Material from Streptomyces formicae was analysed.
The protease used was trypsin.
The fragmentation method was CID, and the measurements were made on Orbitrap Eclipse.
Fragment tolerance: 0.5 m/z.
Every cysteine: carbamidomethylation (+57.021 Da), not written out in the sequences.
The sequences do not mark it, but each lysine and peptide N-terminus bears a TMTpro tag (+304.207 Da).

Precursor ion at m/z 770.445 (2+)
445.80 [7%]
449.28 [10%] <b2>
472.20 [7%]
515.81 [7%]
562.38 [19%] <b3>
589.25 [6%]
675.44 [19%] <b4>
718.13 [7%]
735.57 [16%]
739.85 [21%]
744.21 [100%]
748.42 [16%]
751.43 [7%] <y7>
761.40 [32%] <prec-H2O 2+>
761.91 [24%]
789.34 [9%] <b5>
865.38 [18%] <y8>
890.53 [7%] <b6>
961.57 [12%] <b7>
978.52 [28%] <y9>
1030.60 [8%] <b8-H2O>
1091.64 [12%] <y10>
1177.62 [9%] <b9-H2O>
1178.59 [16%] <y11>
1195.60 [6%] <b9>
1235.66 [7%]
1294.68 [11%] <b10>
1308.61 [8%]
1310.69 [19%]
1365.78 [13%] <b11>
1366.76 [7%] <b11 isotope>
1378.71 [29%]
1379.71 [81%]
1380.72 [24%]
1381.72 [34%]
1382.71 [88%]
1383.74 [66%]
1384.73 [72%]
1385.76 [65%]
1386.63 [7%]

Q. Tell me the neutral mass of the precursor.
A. The neutral mass is 1538.875 Da, from (m/z − 1.00728) × 2.

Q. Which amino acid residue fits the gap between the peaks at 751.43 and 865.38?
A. The difference is 113.95, which corresponds to asparagine (N), residue mass 114.04.

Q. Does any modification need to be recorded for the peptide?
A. No, there is none to report.

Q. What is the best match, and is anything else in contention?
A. GSIINTASFVAR (99%)

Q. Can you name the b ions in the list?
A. b2, b3, b4, b5, b6, b7, b9, b10 and b11.

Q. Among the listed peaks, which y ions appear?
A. y7, y8, y9, y10 and y11.

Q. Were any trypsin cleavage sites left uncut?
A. Missed cleavages: none.